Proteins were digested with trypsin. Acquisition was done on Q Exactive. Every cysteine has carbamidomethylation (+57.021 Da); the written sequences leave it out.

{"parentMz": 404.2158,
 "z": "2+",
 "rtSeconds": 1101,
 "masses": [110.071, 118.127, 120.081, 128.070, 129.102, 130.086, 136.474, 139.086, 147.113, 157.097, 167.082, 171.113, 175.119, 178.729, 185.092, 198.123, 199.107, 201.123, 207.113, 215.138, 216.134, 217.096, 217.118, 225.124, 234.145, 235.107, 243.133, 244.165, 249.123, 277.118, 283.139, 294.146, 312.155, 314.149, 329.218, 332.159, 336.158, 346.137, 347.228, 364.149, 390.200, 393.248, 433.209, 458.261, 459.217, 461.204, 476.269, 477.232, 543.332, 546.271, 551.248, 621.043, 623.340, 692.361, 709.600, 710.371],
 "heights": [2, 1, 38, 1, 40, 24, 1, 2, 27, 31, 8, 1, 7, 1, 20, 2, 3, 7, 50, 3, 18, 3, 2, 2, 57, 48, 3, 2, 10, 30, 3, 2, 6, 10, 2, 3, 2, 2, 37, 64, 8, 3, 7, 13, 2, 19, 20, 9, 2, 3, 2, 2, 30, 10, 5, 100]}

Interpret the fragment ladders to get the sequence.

The 2+ precursor at m/z 404.2158 corresponds to a neutral mass of 806.417 Da.

y series from the C-terminal end, starting value H2O + H+ (19.018):
y1 147.113: +128.095 = K
y2 234.145: +87.032 = S
y3 347.228: +113.083 = L/I
y4 476.269: +129.041 = E
y5 623.340: +147.071 = F
y6 710.371: +87.031 = S
The whole peptide (MH+) lies 97.05 above the last y ion, matching P

We read the b series from the N-terminus, starting from a proton (1.007):
b2 185.092: +184.085 = a gap, perhaps P + S
b3 332.159: +147.067 = F
b4 461.204: +129.045 = E
Last b ion to MH+ minus water: 328.21 = an unread stretch

Peptide match PSFELSK; calc. mass 806.417 Da. Telling L from I takes more than these masses.

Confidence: 0.99
Explained peaks:
imm(F): 120.081
y1-H2O: 129.102
y1-NH3: 130.086
y1: 147.113
a2: 157.097
b2-H2O: 167.082
b2: 185.092
internal LS: 201.123
internal SF-CO: 207.113
internal EL-CO: 215.138
y2-H2O: 216.134
internal SF-H2O: 217.096
y2-NH3: 217.118
internal EL-H2O: 225.124
y2: 234.145
internal SF: 235.107
internal EL: 243.133
internal FE-CO: 249.123
internal FE: 277.118
b3-H2O: 314.149
y3-H2O: 329.218
b3: 332.159
internal SFE-H2O: 346.137
y3: 347.228
internal SFE: 364.149
internal FEL: 390.200
a4: 433.209
y4-H2O: 458.261
b4: 461.204
y4: 476.269
internal SFEL: 477.232
y5: 623.340
y6-H2O: 692.361
y6: 710.371